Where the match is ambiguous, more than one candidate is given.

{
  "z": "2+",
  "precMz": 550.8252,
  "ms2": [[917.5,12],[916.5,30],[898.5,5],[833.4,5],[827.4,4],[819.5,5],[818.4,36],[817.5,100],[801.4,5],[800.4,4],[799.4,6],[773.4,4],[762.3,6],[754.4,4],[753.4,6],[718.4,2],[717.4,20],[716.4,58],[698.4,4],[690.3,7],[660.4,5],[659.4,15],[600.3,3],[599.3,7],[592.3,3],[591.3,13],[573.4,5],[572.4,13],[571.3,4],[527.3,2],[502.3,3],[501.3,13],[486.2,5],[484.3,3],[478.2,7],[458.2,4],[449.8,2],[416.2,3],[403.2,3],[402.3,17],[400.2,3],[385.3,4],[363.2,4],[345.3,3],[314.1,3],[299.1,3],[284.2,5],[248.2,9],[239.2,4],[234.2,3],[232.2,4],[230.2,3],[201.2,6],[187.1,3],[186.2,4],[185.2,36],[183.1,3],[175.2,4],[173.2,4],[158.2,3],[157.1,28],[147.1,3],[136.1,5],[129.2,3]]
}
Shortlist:
- ALVTGSAVGIGR (99%)
Mods: none
Monoisotopic mass: 1099.6350 Da
Precursor error: +0.8 ppm
Bonds covered: 10 of 11
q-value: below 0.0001
From protein: Dihydropteridine reductase (Tery_0696, Q118E3)
Position in protein: 5-16
Taxon: Trichodesmium erythraeum
Measured neutral mass: 1099.636 Da
Peak annotations: 175.2 is y_1 +R | 232.2 is y_2 +G | 345.3 is y_3 +I | 402.3 is y_4 +G | 501.3 is y_5 +V | 572.4 is y_6 +A | 659.4 is y_7 +S | 716.4 is y_8 +G | 817.5 is y_9 +T | 916.5 is y_10 +V | 185.2 is b_2 +AL | 284.2 is b_3 +V | 385.3 is b_4 +T | 484.3 is y_5-NH3 | 698.4 is y_8-H2O | 799.4 is y_9-H2O | 157.1 is a_2 or y_1-H2O | 403.2 is y_4 M+1 | 502.3 is y_5 M+1 | 573.4 is y_6 M+1 | 660.4 is y_7 M+1 | 717.4 is y_8 M+1 | 818.4 is y_9 M+1 | 917.5 is y_10 M+1

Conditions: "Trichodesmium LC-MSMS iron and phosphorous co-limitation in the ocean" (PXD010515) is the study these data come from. The analysed material came from Trichodesmium erythraeum IMS101. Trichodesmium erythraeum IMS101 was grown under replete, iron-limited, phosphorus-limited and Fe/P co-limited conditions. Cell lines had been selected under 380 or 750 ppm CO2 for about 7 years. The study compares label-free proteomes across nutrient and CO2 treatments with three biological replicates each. Sample conditions: strain: IMS101. Protein digestion was performed with trypsin. Instrument of acquisition: Orbitrap Fusion. Fragment masses are of low resolution, good to about 0.5 m/z.